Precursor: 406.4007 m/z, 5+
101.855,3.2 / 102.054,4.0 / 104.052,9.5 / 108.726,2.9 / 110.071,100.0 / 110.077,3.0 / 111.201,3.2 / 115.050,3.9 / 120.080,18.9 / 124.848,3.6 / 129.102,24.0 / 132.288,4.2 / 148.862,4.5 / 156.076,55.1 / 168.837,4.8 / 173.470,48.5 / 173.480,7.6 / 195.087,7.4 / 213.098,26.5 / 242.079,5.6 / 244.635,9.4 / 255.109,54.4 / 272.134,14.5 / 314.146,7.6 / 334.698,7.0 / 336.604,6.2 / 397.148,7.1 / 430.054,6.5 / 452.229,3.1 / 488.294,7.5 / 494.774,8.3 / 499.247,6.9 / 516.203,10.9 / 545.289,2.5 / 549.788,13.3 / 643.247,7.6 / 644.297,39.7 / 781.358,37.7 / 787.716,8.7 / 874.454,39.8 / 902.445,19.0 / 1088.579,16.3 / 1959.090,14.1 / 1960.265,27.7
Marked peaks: 156.08 y1, 213.10 y2, 314.15 y3, 516.20 y5, 644.30 y6, 781.36 y7, 272.13 b2, 902.45 b7, 195.09 y2-H2O, 255.11 b2-NH3, 549.79 b9-H2O²⁺, 874.45 a7, 102.05 imm(E), 104.05 imm(M), 110.07 imm(H), 120.08 imm(F)
Proposed sequence: DRPFERTITMHKDSTGH
Posterior probability: 99%
Formula: C85H134N28O28S
Precursor mass error: +1.4 ppm
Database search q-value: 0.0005
Protein match: Syntenin-1 (SDCBP, O00560)
Position in protein: 192-208
Residues whose order the peaks leave open: D1-R2, P3-T7, I8-M10, D13-S14

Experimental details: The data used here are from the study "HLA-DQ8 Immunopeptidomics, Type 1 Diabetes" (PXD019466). Species sampled: Homo sapiens. Peptides presented by HLA-DQ8 were immunopurified from one EBV-transformed B lymphoblastoid cell line to identify linear, spliced and modified peptides. The design is a single sample split into HPLC fractions, with no comparison between conditions. The sample: material: B lymphoblastoid cells (EBV-transformed), HLA-DQ8 immunopurified peptides; extract: anti-HLA-DQ immunoaffinity, acid elution. Measurement was carried out with no protease digestion. MS/MS acquired on Orbitrap Fusion.